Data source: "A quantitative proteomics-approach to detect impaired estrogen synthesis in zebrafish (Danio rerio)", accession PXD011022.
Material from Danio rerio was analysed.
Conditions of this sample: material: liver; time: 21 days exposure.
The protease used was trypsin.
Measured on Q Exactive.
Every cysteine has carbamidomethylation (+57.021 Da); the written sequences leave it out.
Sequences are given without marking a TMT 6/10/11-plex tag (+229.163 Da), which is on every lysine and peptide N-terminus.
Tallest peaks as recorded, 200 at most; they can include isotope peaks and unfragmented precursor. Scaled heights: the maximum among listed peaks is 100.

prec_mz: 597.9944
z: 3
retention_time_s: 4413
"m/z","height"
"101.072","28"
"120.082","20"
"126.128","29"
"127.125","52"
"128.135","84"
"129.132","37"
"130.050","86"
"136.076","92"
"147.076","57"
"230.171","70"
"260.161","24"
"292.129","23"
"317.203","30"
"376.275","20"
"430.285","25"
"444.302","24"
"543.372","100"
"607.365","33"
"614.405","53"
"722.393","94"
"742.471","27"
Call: SILAQEEQIYQLQ 0.99
Modified residues: only the fixed ones | Elemental formula: C77[13C]4H131N18[15N]O26 | Theoretical neutral mass: 1790.9617 Da | Error: -0.2 ppm | Bonds covered: 7 of 12 | Protein: Fgg protein (fgg, Q7ZVG7) | Organism: Danio rerio | Neutral mass: 1790.961 Da | Specificity: one end was not made by the enzyme
Interpreted peaks:
543.372,b3
136.076,immonium Y
128.135,reporter ion
230.171,tag ion
147.076,y1
614.405,b4
127.125,reporter ion
129.132,reporter ion
317.203,b1
126.128,reporter ion
101.072,immonium Q
742.471,b5
430.285,b2
260.161,y2
292.129,int YQ